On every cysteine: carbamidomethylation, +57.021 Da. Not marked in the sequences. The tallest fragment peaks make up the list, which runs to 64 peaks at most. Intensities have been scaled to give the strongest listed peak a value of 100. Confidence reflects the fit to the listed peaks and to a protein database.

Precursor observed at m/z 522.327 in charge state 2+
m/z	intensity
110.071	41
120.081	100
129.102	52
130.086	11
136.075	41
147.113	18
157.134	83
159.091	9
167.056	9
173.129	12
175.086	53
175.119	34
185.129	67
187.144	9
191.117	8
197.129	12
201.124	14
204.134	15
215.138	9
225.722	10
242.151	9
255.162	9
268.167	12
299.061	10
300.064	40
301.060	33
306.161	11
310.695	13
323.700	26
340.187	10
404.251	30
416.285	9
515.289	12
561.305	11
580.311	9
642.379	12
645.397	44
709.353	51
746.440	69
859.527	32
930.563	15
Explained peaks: 157.13: a2 | 746.44: y7 | 185.13: b2 | 129.10: y1-H2O | 645.40: y6 | 859.53: y8 | 404.25: y4 | 147.11: y1 | 204.13: y2 | 930.56: y9 | 130.09: y1-NH3
Candidates, best first:
1) LALTLQSLGK (confidence 99%)
Formula: C47H86N12O14 | Intensity explained: 40% | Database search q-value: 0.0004 | Protein: glutamine synthetase (A0A3Q7IRF8) | Residues: 641-650 | Order not shown by the fragments: L5-Q6, S7-L8

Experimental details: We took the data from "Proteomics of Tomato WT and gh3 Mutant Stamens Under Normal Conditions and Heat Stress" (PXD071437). Species sampled: Solanum lycopersicum. Conditions of this sample: strain: Micro-Tom; material: stamens from 10 mm floral buds. Cleaved with trypsin. Instrument used: Q Exactive.